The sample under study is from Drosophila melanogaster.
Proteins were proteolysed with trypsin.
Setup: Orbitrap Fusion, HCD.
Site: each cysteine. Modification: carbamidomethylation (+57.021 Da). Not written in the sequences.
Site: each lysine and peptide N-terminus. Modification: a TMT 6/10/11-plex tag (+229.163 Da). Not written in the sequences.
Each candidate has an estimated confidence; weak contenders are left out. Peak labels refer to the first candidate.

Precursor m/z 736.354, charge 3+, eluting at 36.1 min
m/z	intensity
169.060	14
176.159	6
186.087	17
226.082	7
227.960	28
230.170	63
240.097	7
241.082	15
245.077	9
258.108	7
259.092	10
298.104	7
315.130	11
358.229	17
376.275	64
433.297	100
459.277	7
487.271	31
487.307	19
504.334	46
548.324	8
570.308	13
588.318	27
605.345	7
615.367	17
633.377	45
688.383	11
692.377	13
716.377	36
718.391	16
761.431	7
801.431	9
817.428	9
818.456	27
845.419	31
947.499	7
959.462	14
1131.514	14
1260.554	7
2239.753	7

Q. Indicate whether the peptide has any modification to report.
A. None.

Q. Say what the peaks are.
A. 376.275 y1 +K, 504.334 y2 +Q, 633.377 y3 +E, 761.431 y4 +Q, 818.456 y5 +G, 947.499 y6 +E, 358.229 b1 +Q, 487.271 b2 +E, 588.318 b3 +T, 716.377 b4 +Q, 845.419 b5 +E, 959.462 b6 +N, 1131.514 b8 +GD, 1260.554 b9 +E, 487.307 y2-NH3, 615.367 y3-H2O, 801.431 y5-NH3, 570.308 b3-H2O, 459.277 a2, 688.383 a4, 817.428 a5, 186.087 internal-GQ, 240.097 internal-QE-H2O, 241.082 internal-EE-H2O, 245.077 internal-DE, 258.108 internal-QE, 259.092 internal-EE, 315.130 internal-EGQ, 230.170 cleaved tag

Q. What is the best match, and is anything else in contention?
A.
- QETQENGDEEGQEQK, 0.99

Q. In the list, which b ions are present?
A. b1, b2, b3, b4, b5, b6, b8 and b9.

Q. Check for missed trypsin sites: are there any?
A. No site was missed.

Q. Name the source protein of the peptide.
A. Dynamin (shi, E1JJA4), residues 626 to 640.

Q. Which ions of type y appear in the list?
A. y1, y2, y3, y4, y5 and y6.